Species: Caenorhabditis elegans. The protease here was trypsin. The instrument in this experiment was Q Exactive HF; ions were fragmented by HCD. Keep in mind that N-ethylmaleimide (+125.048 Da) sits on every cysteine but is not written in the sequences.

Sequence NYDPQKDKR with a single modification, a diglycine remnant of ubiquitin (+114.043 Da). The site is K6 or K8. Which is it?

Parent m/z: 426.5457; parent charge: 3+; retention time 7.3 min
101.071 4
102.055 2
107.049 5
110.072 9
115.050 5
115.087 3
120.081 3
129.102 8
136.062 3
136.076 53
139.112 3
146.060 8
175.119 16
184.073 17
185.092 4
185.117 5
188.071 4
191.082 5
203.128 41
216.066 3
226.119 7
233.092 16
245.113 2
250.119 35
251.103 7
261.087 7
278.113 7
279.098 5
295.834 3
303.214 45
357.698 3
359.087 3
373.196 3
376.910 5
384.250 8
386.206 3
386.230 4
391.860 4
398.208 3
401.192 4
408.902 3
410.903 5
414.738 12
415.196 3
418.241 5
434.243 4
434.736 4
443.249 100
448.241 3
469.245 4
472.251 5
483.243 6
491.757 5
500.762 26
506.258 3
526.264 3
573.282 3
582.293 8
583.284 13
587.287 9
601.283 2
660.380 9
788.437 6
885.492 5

The signal assigned to y2 at 303.214 and y3 at 418.241 is compatible with K6 and not with K8. K6 bears the modification, and the peptide is NYDPQK[+114.0429]DKR.

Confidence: 0.99
Assigned peaks:
y6++ 443.249
imm(Y) 136.076
y2 303.214
a2 250.119
y7++ 500.762
y1 175.119
internal DPQK[+114.0429] 583.284
y4 660.380
y8++ 582.293
internal PQ 226.119
b2-NH3 261.087
b2 278.113
internal YD-CO 251.103
y5 788.437
y6 885.492
y7-H2O++ 491.757
internal YD 279.098
y3 418.241
y6-NH3++ 434.736
imm(Q) 101.071
y6-H2O++ 434.243
y5-NH3++ 386.206
y6+++ 295.834